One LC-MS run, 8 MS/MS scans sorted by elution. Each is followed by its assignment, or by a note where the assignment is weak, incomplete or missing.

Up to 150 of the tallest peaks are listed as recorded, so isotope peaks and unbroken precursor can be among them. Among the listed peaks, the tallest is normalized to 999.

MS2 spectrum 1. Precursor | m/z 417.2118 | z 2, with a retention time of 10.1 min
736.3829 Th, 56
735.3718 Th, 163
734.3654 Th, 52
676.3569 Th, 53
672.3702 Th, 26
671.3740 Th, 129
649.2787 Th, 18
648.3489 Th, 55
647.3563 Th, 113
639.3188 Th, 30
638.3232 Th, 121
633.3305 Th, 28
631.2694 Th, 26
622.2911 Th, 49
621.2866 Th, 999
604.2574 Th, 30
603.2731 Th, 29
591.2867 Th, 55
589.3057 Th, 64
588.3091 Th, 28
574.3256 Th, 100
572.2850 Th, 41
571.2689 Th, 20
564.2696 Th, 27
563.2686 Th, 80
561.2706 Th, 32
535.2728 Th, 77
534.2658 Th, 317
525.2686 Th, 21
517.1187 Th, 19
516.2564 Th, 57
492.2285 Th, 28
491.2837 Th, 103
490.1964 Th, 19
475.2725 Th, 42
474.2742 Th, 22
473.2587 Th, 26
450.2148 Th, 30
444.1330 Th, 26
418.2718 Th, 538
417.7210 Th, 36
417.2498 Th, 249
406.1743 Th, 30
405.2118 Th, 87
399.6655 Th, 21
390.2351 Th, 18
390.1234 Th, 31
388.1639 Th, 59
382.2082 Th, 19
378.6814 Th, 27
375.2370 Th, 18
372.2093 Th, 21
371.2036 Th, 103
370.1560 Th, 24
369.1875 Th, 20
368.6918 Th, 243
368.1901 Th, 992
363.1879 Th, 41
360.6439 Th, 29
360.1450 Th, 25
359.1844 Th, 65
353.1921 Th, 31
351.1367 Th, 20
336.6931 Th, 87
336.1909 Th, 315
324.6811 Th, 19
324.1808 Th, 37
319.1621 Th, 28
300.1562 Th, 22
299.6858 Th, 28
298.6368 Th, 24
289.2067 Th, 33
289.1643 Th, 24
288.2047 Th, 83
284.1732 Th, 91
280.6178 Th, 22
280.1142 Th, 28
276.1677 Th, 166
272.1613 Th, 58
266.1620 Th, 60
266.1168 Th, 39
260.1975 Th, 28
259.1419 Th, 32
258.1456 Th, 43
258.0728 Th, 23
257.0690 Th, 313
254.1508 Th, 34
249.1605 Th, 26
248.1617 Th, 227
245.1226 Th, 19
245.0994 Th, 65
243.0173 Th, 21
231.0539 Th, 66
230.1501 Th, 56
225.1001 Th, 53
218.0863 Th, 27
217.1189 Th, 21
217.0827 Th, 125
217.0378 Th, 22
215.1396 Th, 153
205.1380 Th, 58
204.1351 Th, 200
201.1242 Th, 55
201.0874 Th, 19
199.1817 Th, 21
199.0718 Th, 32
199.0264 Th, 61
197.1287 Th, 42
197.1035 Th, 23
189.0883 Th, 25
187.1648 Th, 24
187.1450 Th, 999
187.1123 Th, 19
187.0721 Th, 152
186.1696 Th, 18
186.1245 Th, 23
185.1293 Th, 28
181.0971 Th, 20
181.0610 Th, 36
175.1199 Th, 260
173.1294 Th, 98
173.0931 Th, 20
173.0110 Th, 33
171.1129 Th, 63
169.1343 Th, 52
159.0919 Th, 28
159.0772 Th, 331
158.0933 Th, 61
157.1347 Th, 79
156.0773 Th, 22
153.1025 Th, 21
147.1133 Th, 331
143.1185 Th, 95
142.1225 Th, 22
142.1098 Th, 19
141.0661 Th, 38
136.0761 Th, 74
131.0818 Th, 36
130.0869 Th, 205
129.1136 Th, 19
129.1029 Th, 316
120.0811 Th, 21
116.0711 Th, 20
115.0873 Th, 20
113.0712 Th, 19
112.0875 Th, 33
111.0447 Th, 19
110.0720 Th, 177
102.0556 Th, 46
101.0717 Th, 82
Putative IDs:
1. DAIYSHK - 85%
2. something unlisted - 15%
Fragment matches: imm(H) at 110.07, y1-H2O at 129.10, y1-NH3 at 130.09, imm(Y) at 136.08, y1 at 147.11, a2 at 159.08, b2 at 187.07, y2-H2O at 266.16, a3 at 272.16, y2 at 284.17, b3 at 300.16, y5 2+ at 324.18, y5 2+ isotope at 324.68, y3-H2O at 353.19, y3 at 371.20, y3 isotope at 372.21, y4-H2O at 516.26, y4 at 534.27, y4 isotope at 535.27, y5 at 647.36

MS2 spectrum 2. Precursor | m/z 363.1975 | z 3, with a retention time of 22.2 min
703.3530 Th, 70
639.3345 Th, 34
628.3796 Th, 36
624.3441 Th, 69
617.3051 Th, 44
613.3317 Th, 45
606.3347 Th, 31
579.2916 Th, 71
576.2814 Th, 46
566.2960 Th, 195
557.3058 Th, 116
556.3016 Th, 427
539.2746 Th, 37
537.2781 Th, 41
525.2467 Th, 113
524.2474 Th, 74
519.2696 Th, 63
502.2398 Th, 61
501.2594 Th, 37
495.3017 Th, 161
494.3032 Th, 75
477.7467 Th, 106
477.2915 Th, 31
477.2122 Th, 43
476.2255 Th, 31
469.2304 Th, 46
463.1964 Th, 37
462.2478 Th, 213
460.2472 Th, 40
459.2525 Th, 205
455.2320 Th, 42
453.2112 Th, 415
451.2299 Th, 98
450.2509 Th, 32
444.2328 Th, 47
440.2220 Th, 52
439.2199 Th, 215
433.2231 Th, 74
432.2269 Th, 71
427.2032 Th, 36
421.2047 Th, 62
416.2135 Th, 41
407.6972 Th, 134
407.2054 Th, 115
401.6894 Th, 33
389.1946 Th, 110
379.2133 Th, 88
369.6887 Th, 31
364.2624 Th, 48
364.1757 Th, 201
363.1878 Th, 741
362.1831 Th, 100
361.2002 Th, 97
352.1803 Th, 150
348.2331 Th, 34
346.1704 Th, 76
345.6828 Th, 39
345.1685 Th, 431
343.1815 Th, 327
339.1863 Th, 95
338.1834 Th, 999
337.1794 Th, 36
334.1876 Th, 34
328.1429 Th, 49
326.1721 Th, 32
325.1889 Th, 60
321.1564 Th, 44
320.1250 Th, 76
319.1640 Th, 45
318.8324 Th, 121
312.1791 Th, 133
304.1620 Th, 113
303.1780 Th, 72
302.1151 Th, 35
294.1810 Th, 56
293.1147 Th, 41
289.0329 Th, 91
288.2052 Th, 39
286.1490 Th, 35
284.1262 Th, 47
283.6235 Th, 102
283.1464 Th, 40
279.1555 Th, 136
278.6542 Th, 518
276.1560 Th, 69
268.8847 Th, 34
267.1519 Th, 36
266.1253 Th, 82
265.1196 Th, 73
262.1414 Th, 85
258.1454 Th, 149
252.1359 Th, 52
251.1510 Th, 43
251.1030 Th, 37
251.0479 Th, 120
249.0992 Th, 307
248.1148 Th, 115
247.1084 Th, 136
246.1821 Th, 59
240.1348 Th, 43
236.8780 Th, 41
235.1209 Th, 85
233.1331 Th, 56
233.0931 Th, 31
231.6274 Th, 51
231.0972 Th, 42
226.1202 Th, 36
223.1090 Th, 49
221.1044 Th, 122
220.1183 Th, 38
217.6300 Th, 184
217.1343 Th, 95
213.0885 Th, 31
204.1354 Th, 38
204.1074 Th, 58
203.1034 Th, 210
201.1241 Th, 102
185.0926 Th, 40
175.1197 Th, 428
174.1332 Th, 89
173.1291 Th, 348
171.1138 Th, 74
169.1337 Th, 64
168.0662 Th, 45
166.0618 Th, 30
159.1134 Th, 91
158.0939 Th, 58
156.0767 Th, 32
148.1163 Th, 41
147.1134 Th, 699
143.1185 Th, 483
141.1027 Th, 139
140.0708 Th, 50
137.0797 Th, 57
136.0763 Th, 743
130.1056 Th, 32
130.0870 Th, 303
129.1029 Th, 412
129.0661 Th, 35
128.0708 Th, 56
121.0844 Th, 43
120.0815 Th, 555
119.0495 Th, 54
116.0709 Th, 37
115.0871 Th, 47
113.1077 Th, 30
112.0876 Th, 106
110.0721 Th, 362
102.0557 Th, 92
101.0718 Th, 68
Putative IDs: none found

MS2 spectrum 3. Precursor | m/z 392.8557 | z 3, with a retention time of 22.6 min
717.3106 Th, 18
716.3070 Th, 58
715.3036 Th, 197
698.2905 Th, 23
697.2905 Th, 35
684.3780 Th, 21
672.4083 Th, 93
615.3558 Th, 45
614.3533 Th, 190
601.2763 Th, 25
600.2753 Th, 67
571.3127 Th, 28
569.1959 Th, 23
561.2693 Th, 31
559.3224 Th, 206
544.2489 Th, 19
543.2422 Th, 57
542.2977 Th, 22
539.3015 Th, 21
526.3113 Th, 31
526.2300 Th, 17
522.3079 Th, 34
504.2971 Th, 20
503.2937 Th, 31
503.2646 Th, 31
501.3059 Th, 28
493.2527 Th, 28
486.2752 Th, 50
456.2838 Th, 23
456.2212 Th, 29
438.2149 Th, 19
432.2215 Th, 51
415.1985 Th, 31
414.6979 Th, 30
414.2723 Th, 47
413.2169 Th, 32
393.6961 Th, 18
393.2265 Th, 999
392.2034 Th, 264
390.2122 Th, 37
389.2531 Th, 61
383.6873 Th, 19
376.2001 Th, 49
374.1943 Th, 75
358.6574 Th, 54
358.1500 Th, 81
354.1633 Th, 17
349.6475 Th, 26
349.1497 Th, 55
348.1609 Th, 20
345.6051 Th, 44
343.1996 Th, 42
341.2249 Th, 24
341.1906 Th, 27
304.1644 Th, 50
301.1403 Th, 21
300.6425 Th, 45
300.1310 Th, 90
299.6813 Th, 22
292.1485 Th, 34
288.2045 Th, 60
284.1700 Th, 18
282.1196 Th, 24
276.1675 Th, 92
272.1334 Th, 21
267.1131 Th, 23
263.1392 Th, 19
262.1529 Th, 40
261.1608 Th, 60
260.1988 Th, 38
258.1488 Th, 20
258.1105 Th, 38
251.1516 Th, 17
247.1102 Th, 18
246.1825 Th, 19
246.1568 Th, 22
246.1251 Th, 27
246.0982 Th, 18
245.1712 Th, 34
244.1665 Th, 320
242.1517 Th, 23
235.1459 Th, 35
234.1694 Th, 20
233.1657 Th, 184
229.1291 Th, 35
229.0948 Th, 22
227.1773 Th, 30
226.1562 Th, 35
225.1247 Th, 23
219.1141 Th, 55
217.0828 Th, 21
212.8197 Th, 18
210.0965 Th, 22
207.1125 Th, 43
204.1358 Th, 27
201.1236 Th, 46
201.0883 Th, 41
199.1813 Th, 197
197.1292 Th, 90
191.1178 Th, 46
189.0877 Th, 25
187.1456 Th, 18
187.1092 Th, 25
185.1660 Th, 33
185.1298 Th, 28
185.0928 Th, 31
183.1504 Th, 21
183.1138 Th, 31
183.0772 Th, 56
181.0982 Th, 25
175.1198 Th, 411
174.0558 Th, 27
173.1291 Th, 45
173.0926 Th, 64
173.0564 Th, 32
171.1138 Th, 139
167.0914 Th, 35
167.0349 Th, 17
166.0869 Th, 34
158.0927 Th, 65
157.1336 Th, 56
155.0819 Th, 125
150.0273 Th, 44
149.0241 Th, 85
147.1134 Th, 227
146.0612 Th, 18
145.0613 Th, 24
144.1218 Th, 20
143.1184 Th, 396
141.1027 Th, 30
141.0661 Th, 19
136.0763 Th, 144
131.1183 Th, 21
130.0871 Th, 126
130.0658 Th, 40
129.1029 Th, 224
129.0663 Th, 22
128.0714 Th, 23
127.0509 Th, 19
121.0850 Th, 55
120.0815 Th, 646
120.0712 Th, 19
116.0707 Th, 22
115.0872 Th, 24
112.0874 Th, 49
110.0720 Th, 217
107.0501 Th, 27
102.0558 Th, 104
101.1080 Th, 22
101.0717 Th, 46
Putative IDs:
1. [+42.0106]-RAADSGSWER - 35%
2. TANQGNGTGEAR with an M+1 precursor - 5%
3. something unlisted - 60%
Fragment matches (first sequence): imm(E) at 102.06, imm(R-NH3) at 112.09, y1-NH3 at 158.09, y1 at 175.12, b5 2+ at 272.13, b6 2+ at 300.64, y2 at 304.16, b3 at 341.19, b4-H2O at 438.21, b4 at 456.22, b5-NH3 at 526.23, b5 at 543.24, b5 isotope at 544.25, b6 at 600.28, b6 isotope at 601.28

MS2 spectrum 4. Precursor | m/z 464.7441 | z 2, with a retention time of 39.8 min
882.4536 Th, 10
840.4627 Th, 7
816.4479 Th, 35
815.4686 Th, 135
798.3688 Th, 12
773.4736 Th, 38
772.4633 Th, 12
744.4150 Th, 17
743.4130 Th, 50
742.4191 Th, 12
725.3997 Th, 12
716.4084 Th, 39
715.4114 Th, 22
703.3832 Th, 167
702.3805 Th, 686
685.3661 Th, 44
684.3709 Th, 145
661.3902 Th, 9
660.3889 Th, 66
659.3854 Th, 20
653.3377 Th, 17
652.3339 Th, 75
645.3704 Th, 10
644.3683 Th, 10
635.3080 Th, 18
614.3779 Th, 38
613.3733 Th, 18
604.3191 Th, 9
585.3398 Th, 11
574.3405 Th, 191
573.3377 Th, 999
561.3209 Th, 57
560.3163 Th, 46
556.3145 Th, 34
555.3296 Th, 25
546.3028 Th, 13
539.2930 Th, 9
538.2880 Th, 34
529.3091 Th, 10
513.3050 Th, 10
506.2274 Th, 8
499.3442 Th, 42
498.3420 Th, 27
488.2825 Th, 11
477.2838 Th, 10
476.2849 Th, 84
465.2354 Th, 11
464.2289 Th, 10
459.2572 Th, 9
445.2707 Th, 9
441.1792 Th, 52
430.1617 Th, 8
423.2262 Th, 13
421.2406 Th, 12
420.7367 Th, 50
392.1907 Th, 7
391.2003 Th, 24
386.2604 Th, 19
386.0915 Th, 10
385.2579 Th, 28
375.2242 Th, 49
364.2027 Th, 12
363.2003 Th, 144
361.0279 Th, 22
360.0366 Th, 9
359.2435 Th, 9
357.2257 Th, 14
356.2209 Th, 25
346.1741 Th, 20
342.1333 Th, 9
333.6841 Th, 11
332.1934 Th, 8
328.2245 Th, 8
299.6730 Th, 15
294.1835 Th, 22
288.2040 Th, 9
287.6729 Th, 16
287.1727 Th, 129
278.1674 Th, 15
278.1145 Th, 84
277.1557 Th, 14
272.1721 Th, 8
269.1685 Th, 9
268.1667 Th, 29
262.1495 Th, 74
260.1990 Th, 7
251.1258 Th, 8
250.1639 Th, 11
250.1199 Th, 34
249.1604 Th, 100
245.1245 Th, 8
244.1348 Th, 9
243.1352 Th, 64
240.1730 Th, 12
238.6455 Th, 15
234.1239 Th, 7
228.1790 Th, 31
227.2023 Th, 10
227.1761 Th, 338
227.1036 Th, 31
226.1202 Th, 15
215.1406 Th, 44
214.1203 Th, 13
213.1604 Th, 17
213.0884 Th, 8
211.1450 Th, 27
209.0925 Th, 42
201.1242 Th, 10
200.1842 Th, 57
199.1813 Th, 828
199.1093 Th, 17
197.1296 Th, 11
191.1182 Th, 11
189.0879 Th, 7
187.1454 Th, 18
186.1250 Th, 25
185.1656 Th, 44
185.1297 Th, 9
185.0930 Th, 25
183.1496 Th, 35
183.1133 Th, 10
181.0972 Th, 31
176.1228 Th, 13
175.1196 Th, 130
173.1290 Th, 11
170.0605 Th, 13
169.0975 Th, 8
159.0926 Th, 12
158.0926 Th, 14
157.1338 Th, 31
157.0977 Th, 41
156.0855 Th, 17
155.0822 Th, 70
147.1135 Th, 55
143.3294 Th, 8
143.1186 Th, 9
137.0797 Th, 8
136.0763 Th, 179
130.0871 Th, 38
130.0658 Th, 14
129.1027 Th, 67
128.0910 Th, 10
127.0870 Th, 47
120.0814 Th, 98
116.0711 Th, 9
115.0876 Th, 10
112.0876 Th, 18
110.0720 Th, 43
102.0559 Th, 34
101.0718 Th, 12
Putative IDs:
1. IYNYLDK - 20%
2. LYNYLDK - 5%
3. something unlisted - 75%
Fragment matches (first sequence): y1-H2O at 129.10, y1-NH3 at 130.09, imm(Y) at 136.08, imm(Y) isotope at 137.08, y1 at 147.11, a2 at 249.16, a2 isotope at 250.16, b2 at 277.16, a3 at 363.20, a3 isotope at 364.20, y3 at 375.22, b3 at 391.20, y4 at 538.29, y4 isotope at 539.29, y5-NH3 at 635.31, y5 at 652.33, y5 isotope at 653.34, y6-NH3 at 798.37

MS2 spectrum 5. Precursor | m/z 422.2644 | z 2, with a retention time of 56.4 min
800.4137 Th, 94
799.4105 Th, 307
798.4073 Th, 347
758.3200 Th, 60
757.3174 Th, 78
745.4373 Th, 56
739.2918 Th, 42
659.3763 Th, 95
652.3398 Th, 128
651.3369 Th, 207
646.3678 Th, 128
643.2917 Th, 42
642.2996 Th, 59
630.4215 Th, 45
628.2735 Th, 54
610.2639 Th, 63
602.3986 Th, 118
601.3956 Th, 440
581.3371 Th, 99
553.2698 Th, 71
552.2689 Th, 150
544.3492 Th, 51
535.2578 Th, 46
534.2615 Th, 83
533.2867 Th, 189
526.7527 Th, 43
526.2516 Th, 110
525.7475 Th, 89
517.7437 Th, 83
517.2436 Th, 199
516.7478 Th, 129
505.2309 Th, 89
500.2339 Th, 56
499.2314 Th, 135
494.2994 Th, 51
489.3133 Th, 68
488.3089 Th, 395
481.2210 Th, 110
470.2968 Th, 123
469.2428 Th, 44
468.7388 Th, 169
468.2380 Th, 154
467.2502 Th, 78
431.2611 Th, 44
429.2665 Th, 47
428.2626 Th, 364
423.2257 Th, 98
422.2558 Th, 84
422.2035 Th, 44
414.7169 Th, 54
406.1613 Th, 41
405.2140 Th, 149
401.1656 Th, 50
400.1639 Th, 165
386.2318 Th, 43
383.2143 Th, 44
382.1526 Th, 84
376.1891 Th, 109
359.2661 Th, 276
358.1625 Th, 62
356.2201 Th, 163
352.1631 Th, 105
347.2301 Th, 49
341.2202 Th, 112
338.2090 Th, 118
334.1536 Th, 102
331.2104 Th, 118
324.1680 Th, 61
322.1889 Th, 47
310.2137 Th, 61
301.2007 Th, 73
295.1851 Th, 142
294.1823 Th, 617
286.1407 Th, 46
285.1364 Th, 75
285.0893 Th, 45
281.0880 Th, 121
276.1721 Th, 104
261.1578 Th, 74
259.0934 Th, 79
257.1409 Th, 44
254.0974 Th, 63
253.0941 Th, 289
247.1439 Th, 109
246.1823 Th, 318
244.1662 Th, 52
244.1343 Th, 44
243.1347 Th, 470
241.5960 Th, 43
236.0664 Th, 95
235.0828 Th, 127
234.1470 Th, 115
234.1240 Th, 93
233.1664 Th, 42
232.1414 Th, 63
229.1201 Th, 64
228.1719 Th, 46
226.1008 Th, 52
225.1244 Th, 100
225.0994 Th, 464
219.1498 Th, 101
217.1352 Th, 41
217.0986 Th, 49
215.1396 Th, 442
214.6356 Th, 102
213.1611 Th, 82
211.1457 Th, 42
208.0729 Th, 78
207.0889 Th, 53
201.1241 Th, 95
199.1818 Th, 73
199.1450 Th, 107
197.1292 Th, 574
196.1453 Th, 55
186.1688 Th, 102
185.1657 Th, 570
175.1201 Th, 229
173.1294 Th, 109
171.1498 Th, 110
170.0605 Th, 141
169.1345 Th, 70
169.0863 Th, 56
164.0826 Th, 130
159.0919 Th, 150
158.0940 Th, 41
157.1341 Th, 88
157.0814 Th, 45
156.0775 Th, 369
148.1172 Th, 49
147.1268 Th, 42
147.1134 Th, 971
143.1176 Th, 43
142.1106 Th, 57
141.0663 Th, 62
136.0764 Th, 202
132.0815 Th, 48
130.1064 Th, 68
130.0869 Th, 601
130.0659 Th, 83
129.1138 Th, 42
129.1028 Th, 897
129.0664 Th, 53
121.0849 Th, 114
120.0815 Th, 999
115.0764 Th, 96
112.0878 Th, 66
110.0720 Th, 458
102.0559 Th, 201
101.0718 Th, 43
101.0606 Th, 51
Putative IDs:
1. ELLEIVK - 75%
2. something unlisted - 25%
Fragment matches: a1 at 102.06, y1-H2O at 129.10, y1-NH3 at 130.09, y1 at 147.11, y1 isotope at 148.12, a2 at 215.14, b2-H2O at 225.12, y2-H2O at 228.17, b2 at 243.13, y2 at 246.18, y5 2+ at 301.20, b3-H2O at 338.21, b3 at 356.22, y3 at 359.27, b4-H2O at 467.25, y4-H2O at 470.30, y4 at 488.31, y4 isotope at 489.31, y5 at 601.40, y5 isotope at 602.40

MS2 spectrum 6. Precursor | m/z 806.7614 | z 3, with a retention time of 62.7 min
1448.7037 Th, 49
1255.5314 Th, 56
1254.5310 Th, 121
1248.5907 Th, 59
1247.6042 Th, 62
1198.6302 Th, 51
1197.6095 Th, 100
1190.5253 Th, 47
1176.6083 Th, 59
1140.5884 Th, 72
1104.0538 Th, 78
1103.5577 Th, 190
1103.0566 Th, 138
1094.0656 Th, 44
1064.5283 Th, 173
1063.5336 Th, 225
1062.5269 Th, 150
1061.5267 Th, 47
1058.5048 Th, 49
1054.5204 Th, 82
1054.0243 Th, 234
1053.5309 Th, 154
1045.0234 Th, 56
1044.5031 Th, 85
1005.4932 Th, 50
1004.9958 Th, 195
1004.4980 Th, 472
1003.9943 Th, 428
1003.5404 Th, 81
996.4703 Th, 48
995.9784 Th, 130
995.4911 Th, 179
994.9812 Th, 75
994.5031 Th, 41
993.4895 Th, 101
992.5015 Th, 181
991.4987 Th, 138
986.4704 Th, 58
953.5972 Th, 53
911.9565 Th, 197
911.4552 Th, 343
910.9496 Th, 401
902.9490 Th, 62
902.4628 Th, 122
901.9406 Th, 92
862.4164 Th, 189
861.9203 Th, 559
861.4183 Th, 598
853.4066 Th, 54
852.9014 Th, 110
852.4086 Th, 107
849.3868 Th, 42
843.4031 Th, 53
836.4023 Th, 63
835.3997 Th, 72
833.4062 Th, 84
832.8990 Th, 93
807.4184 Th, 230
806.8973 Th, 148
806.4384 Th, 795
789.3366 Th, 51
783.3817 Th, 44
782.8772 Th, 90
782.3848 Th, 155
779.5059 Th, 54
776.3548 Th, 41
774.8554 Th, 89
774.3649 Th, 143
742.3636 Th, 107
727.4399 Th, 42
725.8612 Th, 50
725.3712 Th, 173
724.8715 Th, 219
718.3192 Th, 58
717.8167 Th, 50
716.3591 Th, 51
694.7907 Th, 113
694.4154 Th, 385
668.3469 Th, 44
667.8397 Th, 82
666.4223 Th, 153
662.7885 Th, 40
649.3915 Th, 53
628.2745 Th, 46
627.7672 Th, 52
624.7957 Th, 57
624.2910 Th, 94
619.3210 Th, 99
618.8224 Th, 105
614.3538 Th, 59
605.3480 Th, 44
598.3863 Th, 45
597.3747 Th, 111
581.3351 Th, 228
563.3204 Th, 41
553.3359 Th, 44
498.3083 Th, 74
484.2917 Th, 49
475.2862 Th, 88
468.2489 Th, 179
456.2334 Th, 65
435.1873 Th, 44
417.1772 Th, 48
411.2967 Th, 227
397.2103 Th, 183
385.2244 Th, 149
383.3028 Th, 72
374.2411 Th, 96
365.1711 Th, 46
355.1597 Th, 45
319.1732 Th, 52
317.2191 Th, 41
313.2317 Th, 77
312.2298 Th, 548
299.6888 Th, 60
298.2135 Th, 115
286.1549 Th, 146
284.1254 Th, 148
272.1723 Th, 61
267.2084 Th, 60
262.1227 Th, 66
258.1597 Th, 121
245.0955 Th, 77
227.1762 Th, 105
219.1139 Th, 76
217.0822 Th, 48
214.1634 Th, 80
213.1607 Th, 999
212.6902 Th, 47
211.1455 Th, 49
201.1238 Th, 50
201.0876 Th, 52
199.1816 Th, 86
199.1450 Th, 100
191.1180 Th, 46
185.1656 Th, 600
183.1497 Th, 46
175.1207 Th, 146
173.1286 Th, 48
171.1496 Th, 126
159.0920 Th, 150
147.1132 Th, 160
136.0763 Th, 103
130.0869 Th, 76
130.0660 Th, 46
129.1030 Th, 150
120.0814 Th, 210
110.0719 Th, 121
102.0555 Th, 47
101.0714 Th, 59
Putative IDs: not identified

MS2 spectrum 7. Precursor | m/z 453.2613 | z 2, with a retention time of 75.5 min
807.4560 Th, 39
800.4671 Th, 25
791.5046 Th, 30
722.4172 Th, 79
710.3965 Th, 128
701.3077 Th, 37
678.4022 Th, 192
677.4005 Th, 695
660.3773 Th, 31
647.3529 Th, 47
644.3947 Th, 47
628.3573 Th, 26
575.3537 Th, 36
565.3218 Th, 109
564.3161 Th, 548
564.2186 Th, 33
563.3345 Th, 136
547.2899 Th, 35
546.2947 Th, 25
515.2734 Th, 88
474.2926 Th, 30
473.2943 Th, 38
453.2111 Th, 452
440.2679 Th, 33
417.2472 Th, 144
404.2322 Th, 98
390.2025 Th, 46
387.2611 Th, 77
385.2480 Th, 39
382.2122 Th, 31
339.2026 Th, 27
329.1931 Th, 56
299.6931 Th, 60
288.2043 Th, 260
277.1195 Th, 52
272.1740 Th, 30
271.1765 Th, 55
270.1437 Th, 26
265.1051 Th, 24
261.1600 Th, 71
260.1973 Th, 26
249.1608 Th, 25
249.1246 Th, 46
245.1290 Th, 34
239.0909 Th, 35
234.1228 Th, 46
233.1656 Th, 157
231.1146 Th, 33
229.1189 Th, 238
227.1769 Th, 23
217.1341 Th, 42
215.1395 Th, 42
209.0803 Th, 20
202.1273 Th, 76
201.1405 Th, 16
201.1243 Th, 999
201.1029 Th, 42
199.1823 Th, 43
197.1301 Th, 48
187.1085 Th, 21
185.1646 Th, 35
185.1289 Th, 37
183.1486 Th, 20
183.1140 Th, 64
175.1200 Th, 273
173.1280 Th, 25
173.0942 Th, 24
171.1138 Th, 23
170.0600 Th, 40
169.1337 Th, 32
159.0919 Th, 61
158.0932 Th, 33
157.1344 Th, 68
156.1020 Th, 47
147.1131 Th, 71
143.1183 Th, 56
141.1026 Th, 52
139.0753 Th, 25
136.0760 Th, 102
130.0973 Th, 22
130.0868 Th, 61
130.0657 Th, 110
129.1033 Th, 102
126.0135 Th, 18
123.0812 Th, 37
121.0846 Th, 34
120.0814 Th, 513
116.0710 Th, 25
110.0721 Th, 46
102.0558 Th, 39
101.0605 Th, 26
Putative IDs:
1. DIIFELR - 70%
2. DLLFEIR - 10%
3. something unlisted - 20%
Fragment matches (first sequence): imm(E) at 102.06, imm(F) at 120.08, imm(F) isotope at 121.08, y1-NH3 at 158.09, y1 at 175.12, int. II-CO at 199.18, a2 at 201.12, a2 isotope at 202.13, int. II at 227.18, b2 at 229.12, int. IF-CO at 233.17, int. FE-CO at 249.12, int. IF at 261.16, y2-NH3 at 271.18, int. FE at 277.12, y2 at 288.20, y5 2+ at 339.20, int. IFE at 390.20, y3 at 417.25, y4-NH3 at 547.29, y4 at 564.32, y4 isotope at 565.32, y5-NH3 at 660.38, y5 at 677.40, y5 isotope at 678.40

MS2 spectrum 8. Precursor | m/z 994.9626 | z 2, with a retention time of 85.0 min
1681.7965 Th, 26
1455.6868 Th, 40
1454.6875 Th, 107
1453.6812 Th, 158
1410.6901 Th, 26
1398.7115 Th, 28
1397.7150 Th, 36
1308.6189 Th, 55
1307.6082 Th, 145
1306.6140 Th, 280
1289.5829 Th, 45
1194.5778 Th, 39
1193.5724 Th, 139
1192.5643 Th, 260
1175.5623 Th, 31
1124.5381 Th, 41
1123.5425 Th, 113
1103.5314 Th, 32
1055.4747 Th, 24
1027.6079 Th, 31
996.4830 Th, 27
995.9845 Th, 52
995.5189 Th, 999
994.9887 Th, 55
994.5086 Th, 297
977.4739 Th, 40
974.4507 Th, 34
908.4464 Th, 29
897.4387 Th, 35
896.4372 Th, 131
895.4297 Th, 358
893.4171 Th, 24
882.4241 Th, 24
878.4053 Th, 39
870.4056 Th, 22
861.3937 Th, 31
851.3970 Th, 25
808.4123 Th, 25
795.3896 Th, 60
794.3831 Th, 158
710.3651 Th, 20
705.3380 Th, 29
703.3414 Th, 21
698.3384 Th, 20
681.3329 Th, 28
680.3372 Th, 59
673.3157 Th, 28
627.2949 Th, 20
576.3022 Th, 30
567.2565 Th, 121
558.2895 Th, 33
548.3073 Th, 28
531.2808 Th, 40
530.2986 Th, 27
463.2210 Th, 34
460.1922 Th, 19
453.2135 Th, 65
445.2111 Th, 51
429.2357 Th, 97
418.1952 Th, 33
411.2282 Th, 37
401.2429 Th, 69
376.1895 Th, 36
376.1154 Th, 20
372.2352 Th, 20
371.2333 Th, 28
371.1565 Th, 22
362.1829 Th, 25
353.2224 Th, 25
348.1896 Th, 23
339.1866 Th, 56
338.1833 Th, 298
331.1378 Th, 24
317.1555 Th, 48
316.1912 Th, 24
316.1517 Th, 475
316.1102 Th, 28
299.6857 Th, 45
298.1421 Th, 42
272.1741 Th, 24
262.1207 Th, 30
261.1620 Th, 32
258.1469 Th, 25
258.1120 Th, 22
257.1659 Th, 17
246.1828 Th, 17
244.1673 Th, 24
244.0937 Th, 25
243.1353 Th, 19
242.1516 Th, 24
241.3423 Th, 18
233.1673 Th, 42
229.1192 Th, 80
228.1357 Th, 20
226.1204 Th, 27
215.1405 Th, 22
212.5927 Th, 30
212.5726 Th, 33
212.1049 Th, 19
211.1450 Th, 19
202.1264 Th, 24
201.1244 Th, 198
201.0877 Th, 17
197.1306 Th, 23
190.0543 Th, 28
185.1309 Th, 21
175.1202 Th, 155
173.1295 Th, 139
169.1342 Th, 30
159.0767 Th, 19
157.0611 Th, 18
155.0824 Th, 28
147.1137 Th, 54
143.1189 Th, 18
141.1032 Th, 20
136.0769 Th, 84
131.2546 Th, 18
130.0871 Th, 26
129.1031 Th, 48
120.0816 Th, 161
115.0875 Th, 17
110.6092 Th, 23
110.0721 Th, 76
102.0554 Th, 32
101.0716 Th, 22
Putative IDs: unidentified

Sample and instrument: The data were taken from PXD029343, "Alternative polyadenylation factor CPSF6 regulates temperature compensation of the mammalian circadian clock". Sample organism: Homo sapiens. Experimental condition: strain: U-2 OS; material: cells. Protease for the digest: trypsin. The mass spectrometer used was Q Exactive HF, with HCD as the fragmentation method.